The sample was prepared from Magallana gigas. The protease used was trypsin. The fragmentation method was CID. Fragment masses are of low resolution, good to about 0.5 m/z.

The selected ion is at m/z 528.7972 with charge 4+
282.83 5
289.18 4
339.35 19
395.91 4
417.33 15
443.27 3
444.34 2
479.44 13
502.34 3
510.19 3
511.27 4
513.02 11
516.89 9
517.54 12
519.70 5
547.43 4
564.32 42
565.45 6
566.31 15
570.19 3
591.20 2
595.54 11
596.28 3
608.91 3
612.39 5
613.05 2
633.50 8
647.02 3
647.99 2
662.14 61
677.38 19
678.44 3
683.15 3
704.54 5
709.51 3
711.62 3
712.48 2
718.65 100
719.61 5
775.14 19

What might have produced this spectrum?
FLIHNVKELEVLLM(+15.99)QNR
Estimated probability: 99%

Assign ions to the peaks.
289.18 y2, 339.35 y5++, 417.33 y3, 479.44 b12+++, 511.27 b4, 564.32 y4, 565.45 y4 isotope, 566.31 y9++ or b14+++, 662.14 b11++, 677.38 y5, 678.44 y5 isotope, 718.65 b12++, 775.14 b13++

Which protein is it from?
Sacsin (CGI_10017292, K1Q227), residues 468 to 484 (shared; other genes: 10).

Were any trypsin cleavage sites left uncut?
The enzyme failed to cut after K7, giving a count of 1.